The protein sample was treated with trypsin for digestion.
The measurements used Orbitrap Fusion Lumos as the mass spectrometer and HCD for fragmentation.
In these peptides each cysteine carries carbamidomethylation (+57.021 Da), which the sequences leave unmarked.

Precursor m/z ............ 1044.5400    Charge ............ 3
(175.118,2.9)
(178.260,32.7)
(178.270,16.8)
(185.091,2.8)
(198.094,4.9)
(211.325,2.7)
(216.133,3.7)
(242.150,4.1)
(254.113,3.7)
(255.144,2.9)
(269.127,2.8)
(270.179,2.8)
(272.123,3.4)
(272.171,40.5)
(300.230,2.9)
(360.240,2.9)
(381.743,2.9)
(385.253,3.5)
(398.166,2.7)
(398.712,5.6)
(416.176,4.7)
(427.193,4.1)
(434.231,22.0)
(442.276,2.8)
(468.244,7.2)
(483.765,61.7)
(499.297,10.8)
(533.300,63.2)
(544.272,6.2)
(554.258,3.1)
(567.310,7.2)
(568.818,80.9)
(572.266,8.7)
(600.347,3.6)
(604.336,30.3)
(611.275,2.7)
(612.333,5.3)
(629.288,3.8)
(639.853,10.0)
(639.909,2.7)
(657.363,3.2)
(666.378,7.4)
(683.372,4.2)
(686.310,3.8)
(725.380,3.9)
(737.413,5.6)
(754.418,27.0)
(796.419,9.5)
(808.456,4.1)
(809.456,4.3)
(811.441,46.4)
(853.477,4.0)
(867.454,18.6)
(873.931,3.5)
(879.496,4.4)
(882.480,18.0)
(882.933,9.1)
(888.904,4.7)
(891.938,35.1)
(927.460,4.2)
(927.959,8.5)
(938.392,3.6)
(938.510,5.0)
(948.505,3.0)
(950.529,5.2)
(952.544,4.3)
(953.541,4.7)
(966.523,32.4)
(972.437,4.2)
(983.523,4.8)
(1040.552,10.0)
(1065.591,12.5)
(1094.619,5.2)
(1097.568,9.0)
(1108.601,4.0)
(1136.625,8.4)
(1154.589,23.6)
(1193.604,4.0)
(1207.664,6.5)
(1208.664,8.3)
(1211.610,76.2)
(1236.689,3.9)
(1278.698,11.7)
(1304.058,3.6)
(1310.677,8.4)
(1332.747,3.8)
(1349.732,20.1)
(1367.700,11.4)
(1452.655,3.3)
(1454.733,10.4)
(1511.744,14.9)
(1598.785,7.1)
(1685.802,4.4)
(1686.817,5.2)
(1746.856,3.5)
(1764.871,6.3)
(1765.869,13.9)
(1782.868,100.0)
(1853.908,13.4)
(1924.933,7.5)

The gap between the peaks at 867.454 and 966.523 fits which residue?
Observed 99.069, residue mass 99.068, matched to valine (V).

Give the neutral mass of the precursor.
3130.598 Da, which is the difference m/z − 1.00728 multiplied by 3.

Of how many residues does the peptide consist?
37 residues.

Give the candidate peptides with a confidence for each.
1) (+42.01)-AASKPVEAAVVAAAAPSSGSGVGGGGTAGPGTGGLPR, probability 0.99

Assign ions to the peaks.
y1 175.118, b2 185.091, int(SK) 216.133, int(AAV) 242.150, b3-H2O 254.113, y2-NH3 255.144, int(AVV) 270.179, b3 272.123, y2 272.171, y3 385.253, b8++ 398.712, int(PSSGS) 416.176, b9++ 434.231, y4 442.276, int(PVEAA) 468.244, b10++ 483.765, y5 499.297, b11++ 533.300, int(PVEAAV) 567.310, b12++ 568.818, y6 600.347, b13++ 604.336, b14++ 639.853, y7 657.363, b7 725.380, y8 754.418, b8 796.419, y9 811.441, b9 867.454, y10 882.480, y22-H2O++ 882.933, y22++ 891.938, y23++ 927.460, y23++ M+1 927.959, b10-H2O 948.505, b10 966.523, y11 983.523, y12 1040.552, b11 1065.591, y13 1097.568, b12 1136.625, y14 1154.589, y15-H2O 1193.604, b13 1207.664, b13 M+1 1208.664, y15 1211.610, b14 1278.698, y16 1310.677, b15 1349.732, y17 1367.700, y18 1454.733, y19 1511.744, y20 1598.785, y21 1685.802, y21 M+1 1686.817, y22-H2O 1764.871, y22 1782.868, y23 1853.908, y24 1924.933

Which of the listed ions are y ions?
y1, y2, y3, y4, y5, y6, y7, y8, y9, y10, y11, y12, y13, y14, y15, y16, y17, y18, y19, y20, y21, y22, y23 and y24.